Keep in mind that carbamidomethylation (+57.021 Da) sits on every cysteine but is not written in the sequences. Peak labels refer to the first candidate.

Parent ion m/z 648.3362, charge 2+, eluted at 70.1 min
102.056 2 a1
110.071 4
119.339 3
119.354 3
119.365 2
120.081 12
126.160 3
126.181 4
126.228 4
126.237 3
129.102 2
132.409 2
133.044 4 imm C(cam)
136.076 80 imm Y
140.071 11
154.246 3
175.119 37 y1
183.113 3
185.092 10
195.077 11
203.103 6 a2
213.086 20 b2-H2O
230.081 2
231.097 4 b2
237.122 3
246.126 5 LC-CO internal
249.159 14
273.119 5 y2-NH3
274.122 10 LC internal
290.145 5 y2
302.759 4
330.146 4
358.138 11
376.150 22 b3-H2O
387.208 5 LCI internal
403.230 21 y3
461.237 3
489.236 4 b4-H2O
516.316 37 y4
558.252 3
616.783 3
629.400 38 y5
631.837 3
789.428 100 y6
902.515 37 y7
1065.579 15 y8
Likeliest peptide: ETYLCILLDR [99%]
Mods: only the fixed ones | Formula: C57H94N14O18S | Mass error: -1.0 ppm | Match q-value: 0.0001 | Measured neutral mass: 1294.658 Da

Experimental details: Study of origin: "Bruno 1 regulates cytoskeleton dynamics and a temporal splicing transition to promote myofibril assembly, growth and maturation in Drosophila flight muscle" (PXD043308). Sample origin: Drosophila melanogaster. The sample: material: flight muscle. Proteolysis was carried out with trypsin. The fragmentation method was HCD, and the measurements were made on Q Exactive HF.